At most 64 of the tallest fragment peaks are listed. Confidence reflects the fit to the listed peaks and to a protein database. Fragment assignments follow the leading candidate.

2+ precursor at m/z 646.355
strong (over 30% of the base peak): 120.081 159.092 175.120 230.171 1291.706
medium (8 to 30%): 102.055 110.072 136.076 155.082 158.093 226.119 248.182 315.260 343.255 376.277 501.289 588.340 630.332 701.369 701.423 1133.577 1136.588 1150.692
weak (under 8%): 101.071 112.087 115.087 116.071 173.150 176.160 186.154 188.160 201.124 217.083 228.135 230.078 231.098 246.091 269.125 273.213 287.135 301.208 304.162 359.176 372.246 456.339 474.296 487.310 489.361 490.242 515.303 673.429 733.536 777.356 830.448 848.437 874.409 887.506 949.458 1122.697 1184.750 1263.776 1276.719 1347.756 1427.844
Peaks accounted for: y1 +R (175.120) | y2 +E (304.162) | y7 (949.458) | b1 +[TMT6plex]-L (343.255) | b2 +M (474.296) | b3 +N (588.340) | b4 +L (701.423) | b5 +W (887.506) | y1-NH3 (158.093) | y2-NH3 (287.135) | a1 (315.260) | a4 (673.429) | parent (1291.706) | int(MNL) (359.176) | immonium E (102.055) | immonium R-NH3 (112.087) | immonium W (159.092) | whole tag (230.171)
Candidate peptides:
* [TMT6plex]-LMNLWTER (0.99)
Mods: a TMT 6/10/11-plex tag on the N-terminus; Explained intensity: 46%; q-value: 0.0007; Protein match: Kinesin-like protein KIF11 (KIF11, P52732); Species: Homo sapiens; Precursor neutral mass: 1290.695 Da

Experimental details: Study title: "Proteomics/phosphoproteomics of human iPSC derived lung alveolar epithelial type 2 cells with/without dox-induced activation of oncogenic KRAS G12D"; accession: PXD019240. Species sampled: Homo sapiens. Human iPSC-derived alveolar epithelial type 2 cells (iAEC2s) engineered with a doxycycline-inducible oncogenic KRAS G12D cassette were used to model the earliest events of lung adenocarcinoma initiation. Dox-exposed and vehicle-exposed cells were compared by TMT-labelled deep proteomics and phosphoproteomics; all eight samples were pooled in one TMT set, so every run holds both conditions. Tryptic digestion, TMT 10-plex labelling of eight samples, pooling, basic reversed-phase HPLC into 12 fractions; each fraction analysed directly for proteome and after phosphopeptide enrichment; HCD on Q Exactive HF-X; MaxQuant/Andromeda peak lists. The sample: strain: iPSC line with NKX2-1 GFP and SFTPC tdTomato reporters; material: iPSC-derived alveolar epithelial type 2 cells; genotype: doxycycline-inducible KRAS G12D in AAVS1; extract: whole proteome; tmt mix: doxycycline vs vehicle. The protease here was trypsin. Note that the instrument was Q Exactive HF-X. Fragment peaks have been charge-reduced to 1+ wherever their charge could be determined.